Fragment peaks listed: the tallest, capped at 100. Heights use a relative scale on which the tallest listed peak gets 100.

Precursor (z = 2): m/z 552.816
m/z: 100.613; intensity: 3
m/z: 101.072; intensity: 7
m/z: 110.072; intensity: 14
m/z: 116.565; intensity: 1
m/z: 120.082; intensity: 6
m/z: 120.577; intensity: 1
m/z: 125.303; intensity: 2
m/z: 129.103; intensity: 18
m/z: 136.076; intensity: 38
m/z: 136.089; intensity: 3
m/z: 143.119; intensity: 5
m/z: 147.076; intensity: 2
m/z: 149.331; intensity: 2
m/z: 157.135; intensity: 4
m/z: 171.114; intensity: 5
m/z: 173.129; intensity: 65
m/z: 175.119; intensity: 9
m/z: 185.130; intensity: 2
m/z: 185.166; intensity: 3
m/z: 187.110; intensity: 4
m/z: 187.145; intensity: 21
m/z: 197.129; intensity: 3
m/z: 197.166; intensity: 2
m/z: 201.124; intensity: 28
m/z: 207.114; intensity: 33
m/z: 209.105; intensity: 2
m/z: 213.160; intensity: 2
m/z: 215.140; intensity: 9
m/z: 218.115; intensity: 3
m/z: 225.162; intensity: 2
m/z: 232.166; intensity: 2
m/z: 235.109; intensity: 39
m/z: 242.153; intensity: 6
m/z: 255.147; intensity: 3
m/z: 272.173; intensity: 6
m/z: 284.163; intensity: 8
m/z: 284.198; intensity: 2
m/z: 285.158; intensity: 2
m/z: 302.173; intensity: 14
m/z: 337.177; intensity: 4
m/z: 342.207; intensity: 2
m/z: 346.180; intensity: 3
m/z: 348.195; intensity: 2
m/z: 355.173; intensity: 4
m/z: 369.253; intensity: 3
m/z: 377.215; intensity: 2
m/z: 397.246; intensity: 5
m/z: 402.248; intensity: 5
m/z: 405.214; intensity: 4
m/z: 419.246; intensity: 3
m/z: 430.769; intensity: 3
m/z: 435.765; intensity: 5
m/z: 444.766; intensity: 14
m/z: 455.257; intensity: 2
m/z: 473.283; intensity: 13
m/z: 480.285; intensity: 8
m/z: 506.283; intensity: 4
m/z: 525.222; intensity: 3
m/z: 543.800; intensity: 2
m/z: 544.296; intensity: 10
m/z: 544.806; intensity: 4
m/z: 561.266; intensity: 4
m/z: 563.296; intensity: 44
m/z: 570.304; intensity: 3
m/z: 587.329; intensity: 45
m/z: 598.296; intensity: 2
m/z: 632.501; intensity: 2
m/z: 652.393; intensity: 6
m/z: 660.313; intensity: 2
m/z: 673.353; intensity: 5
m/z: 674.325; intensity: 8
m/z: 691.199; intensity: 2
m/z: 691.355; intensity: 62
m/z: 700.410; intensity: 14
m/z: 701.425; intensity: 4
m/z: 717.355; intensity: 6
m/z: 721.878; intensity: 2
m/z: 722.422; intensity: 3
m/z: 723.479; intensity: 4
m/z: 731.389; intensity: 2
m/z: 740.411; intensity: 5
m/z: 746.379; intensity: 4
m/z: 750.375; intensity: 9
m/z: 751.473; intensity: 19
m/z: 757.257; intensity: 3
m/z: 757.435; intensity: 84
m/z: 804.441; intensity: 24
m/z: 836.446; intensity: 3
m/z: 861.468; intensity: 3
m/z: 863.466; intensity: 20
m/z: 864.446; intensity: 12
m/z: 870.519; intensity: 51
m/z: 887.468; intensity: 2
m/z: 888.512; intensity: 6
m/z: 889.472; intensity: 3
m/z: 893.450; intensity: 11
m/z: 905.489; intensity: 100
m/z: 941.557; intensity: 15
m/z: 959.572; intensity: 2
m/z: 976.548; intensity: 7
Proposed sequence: YALGINAVQR (0.99)
Formula: C49H81N15O14
Bonds covered: 8 of 9
Observed mass: 1103.617 Da
Peak annotations:
101.072	immonium Q
136.076	immonium Y
175.119	y1
207.114	a2
235.109	b2
242.153	int. ALG
284.198	int. LGI
285.158	int. GIN
348.195	b3
402.248	y3
405.214	b4
435.765	y8 2+
473.283	y4
544.296	prec-NH3 2+
570.304	y5-NH3
587.329	y5
700.410	y6
740.411	y7-NH3
757.435	y7
870.519	y8
941.557	y9

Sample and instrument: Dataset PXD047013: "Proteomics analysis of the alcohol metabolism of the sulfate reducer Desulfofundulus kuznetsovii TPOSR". The sample is from Desulfofundulus sp. TPOSR. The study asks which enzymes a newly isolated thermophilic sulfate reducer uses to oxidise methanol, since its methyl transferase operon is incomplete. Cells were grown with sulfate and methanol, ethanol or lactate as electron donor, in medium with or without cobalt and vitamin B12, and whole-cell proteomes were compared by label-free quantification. Sample details: strain: TPOSR (DSM 110707); genome: GCF_011393055.1; material: cells; treatment: lactate (20 mM) as electron donor; time: mid-exponential phase. The digesting enzyme was trypsin. Data were collected with HCD fragmentation on Orbitrap Exploris 480.